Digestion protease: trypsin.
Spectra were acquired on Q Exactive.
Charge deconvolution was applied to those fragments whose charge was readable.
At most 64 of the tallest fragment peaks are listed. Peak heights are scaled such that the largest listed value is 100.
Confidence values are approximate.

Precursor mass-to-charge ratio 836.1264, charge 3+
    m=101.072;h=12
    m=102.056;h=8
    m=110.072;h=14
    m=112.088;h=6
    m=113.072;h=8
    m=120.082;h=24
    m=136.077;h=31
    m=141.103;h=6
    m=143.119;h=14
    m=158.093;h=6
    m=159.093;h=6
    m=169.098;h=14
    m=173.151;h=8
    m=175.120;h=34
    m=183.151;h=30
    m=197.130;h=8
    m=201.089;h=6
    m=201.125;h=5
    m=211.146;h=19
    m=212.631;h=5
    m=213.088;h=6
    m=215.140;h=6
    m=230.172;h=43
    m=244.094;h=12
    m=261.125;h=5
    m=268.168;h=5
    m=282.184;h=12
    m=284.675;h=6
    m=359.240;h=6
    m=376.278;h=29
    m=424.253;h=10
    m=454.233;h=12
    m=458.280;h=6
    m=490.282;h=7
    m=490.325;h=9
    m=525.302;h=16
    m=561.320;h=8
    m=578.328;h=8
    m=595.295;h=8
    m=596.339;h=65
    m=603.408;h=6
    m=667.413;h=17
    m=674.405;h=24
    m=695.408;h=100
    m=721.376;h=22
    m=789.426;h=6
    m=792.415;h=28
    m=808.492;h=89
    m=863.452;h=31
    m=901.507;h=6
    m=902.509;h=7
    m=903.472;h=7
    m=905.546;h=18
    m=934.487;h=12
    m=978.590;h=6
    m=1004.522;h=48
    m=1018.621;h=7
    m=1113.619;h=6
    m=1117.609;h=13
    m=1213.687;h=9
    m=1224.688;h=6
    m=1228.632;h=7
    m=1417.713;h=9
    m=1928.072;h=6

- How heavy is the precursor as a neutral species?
  Neutral mass = 3 × (m/z − 1.00728) = 2505.357 Da.

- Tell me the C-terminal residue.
  Arginine, R.

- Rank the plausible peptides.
  * (tmt)-H(cam)TAVIPIAGDQITNDIAMALR (confidence 90%)

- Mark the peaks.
  695.41 (b4); 808.49 (b5); 596.34 (b3); 1004.52 (y9); 230.17 (cleaved tag); 175.12 (y1); 183.15 (internal-IP-CO); 792.42 (y15-H2O^2); 674.41 (y6); 211.15 (internal-IP); 905.55 (b6); 667.41 (a4); 525.30 (b2); 110.07 (Imm-H); 1117.61 (y10); 244.09 (internal-DQ); 101.07 (Imm-Q); 282.18 (internal-PIA); 454.23 (internal-PIAGD); 424.25 (b1); 1417.71 (y13); 561.32 (y5); 578.33 (b3-H2O); 197.13 (internal-IT-H2O); 490.28 (y4); 903.47 (y8); 1018.62 (b7); 1228.63 (y11-NH3); 112.09 (Imm-R-NH3); 215.14 (internal-IT); 789.43 (y7); 158.09 (y1-NH3); 1928.07 (b16-H2O); 359.24 (y3); 212.63 (b1^2)

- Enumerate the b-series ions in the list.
  b1, b2, b3, b4, b5, b6 and b7.

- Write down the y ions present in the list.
  y1, y3, y4, y5, y6, y7, y8, y9, y10 and y13.